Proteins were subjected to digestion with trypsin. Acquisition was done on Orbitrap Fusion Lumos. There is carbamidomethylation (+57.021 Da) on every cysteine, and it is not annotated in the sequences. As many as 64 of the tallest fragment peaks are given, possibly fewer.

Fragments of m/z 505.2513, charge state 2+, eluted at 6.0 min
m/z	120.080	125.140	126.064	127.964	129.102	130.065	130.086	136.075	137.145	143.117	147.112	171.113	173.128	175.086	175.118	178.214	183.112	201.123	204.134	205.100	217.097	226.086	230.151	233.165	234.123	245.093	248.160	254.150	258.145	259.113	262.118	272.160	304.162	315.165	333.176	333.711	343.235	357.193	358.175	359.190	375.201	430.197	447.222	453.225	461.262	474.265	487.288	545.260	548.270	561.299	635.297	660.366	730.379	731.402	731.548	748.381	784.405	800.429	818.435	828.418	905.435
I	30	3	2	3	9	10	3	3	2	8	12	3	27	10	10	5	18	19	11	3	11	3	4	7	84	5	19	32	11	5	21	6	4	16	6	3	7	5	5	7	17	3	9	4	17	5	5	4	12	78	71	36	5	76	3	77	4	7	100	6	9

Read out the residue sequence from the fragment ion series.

The neutral mass of the precursor (m/z 505.2513, 2+) is 1008.488 Da.

With water plus a proton (19.018) as the starting point, the y ladder from the C-terminus reads:
y1 147.112: +128.094 = K
y2 204.134: +57.022 = G
y3 333.176: +129.042 = E
y4 447.222: +114.046 = N
y5 548.270: +101.048 = T
y6 635.297: +87.027 = S
y7 748.381: +113.084 = L/I
The whole peptide (MH+) lies 261.11 above the last y ion, matching maybe F + N; order not shown

b series | from N-terminus | start H+ (1.007):
b2 262.118: +261.111 = maybe F + N; order not shown
b3 375.201: +113.083 = L/I

What the steps support is [261.111]LSTNEGK; they leave the rest open. Any L could be I.

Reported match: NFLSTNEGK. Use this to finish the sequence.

NF accounts for the 261.111 gap (calc. 261.111).
Peptide mass: 1008.488 Da (calculated).

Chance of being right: 0.99
Assignments:
234.123  a2
748.381  y7
635.297  y6
120.080  Imm-F
262.118  b2
375.201  b3
315.165  y3-H2O
147.112  y1
548.270  y5
204.134  y2
447.222  y4
129.102  y1-H2O
333.176  y3
245.093  b2-NH3
358.175  b3-NH3
357.193  b3-H2O
130.086  y1-NH3